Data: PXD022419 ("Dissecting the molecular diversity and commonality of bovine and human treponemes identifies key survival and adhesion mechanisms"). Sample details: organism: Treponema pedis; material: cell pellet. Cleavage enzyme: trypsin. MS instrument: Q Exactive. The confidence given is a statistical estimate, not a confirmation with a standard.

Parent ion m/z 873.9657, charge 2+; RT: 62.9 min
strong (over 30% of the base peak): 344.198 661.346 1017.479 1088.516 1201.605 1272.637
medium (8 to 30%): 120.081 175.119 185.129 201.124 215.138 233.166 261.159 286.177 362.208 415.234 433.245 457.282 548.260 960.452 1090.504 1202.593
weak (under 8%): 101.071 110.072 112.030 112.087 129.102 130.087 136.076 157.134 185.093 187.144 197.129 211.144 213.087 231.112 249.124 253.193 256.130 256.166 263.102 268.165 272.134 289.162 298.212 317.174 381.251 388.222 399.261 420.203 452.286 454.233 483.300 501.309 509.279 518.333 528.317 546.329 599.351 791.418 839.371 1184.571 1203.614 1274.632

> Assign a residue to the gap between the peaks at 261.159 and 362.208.
For a gap of 101.049, the match is threonine (T), with residue mass 101.048.

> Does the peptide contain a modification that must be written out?
No reportable modification.

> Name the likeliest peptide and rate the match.
1. LFTLALAGSPDIGAMNR (prob. 99%)

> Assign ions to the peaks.
1017.479 → y10
1088.516 → y11
661.346 → y6
344.198 → b3-18
1272.637 → y13
1201.605 → y12
120.081 → imm F
286.177 → int(TLA)
362.208 → b3
261.159 → b2
233.166 → a2
960.452 → y9
215.138 → int(TL)
433.245 → int(FTLA)
185.129 → int(LA)
548.260 → y5
175.119 → y1
457.282 → b4-18
231.112 → int(FT-18)
399.261 → int(TLAL)
249.124 → int(FT)
528.317 → b5-18
298.212 → int(LAL)
187.144 → int(TL-28)
268.165 → int(TLA-18)
272.134 → y2-17
185.093 → int(SP)
157.134 → int(LA-28)
518.333 → a5
197.129 → int(TL-18)
213.087 → int(PD)
289.162 → y2
546.329 → b5
256.166 → int(ALA)
1184.571 → y12-17
112.087 → imm R-17
420.203 → y3
454.233 → int(PDIGA)

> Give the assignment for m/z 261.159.
The annotation at m/z 261.159 is b2, which stands for the first 2 residues (LF), charge 1+.

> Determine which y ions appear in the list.
y1, y2, y3, y5, y6, y9, y10, y11, y12 and y13.

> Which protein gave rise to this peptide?
Alpha-2-macroglobulin domain-containing protein (TPE_2584, S6A540, Treponema pedis), residues 1523 to 1539.

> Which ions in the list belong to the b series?
b2, b3 and b5.